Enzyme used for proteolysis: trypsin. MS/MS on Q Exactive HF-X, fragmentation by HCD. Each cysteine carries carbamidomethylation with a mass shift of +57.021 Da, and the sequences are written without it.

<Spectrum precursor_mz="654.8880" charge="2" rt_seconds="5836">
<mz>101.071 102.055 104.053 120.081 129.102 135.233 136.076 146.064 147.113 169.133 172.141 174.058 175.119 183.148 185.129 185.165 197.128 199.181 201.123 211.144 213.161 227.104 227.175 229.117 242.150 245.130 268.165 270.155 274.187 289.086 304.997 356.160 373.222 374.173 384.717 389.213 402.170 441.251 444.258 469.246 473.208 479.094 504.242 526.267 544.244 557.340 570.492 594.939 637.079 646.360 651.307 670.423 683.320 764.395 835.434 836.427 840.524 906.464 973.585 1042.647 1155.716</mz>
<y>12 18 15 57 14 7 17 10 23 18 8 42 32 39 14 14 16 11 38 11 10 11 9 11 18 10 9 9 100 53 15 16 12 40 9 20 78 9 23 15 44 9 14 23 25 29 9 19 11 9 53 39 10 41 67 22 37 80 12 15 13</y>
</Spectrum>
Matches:
  (pyro)-QFPIGLILAPTR (very strong)
Modifications: cyclisation to pyroglutamate on the N-terminus | Chemical formula: C63H101N15O15 | Error: +1.0 ppm | Explained intensity: 21%
Matched peaks:
101.07 → immonium Q
120.08 → immonium F
175.12 → y1
356.16 → b3
373.22 → y3
441.25 → a4
444.26 → y4
469.25 → b4
526.27 → b5
557.34 → y5
670.42 → y6
840.52 → y8